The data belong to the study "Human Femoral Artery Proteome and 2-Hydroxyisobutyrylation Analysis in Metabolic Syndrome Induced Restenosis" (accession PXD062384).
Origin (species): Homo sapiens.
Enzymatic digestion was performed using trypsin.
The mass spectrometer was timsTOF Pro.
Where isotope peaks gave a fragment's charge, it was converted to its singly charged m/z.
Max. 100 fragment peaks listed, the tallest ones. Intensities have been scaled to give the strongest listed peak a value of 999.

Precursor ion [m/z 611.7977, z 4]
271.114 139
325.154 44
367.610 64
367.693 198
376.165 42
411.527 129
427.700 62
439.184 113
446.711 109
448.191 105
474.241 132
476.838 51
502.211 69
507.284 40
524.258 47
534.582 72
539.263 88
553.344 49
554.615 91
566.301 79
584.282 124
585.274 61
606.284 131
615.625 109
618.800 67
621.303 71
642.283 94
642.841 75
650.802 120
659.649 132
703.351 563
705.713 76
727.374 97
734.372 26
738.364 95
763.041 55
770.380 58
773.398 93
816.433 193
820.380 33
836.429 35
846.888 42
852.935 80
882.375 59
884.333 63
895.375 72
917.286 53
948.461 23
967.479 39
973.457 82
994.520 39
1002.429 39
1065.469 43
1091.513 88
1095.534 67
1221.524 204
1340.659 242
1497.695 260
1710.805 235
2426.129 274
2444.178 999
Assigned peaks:
367.693	b6++
411.527	b11+++
474.241	y5+
585.274	y6-NH3+
606.284	b5+
703.351	y7+
734.372	b6+
816.433	y8+
846.888	y16-H2O++
1340.659	y12+
1497.695	b13+
1710.805	y16+
2444.178	precursor+
Call: HMVTHKPGTDQHQMLTQGAGNR
Match confidence: 90%
Mods: none
Molecular formula: C100H162N36O32S2
Cleavages seen: 8 of 21
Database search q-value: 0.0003
Source protein: Zinc finger E-box-binding homeobox 2 (ZEB2, O60315)
Location: 259-280
Taxon: Homo sapiens